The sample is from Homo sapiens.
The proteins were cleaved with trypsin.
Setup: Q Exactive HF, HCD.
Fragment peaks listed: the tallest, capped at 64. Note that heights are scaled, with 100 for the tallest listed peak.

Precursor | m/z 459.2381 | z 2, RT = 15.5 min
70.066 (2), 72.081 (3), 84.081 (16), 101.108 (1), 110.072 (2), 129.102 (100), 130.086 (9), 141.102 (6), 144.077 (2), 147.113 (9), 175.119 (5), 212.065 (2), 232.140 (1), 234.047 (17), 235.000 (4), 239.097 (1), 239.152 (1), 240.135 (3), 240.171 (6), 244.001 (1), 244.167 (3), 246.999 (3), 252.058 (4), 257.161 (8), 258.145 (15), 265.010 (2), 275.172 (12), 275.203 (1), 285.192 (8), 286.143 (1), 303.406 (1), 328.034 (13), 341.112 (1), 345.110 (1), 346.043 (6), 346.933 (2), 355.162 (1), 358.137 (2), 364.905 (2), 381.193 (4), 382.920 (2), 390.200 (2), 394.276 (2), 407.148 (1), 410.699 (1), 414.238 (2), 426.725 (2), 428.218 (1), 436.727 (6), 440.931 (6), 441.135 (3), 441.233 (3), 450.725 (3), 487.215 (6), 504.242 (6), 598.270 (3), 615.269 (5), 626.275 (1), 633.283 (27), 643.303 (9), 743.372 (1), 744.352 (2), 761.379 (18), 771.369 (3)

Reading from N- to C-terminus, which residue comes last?
Residue: lysine (K).

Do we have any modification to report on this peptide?
Yes: carbamidomethylation on the N-terminus.

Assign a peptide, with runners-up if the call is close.
[Carbamidomethyl]-VKENDQK - 85% or anything else - 15%

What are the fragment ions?
129.102 (a1), 633.283 (y5), 761.379 (y6), 84.081 (imm(K-NH3)), 258.145 (y2-NH3), 275.172 (y2), 147.113 (y1), 130.086 (y1-NH3), 643.303 (b5), 257.161 (y2-H2O), 285.192 (b2), 487.215 (y4-NH3), 504.242 (y4), 615.269 (y5-H2O), 381.193 (y6++), 450.725 (precursor-NH3++), 72.081 (imm(V)), 771.369 (b6), 744.352 (y6-NH3), 414.238 (b3), 358.137 (internal-NDQ), 390.200 (y3), 626.275 (b5-NH3), 101.108 (imm(K)), 743.372 (y6-H2O)